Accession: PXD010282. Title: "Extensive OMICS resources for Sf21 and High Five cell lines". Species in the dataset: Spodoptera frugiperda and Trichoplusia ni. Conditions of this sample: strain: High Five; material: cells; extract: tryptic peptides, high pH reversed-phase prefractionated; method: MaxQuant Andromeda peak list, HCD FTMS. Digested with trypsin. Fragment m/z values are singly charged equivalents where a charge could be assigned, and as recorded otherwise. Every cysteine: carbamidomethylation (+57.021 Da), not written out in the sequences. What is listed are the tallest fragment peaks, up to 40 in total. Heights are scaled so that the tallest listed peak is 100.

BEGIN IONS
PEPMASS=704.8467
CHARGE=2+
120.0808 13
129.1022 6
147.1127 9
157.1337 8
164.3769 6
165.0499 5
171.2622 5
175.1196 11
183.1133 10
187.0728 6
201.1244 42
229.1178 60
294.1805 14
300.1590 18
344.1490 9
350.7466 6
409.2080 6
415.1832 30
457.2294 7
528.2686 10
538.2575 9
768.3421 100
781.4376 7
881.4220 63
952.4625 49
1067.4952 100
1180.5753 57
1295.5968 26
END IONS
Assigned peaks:
147.1127: y1
294.1805: y2
409.2080: y3
538.2575: y4
768.3421: y6
881.4220: y7
952.4625: y8
1067.4952: y9
1180.5753: y10
1295.5968: y11
229.1178: b2
457.2294: b4
528.2686: b5
129.1022: y1-H2O
201.1244: a2
187.0728: int(DA)
415.1832: int(DLDA)
120.0808: Imm-F
Sequence: LDLDAITEEN(+0.98)FK - confident
Chemical formula: C62H97N13O24
Precursor mass error: +1.4 ppm
Explained intensity: 88%
Bonds covered: 10 of 11
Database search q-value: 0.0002
Order not fixed by the main ion series: T7-E8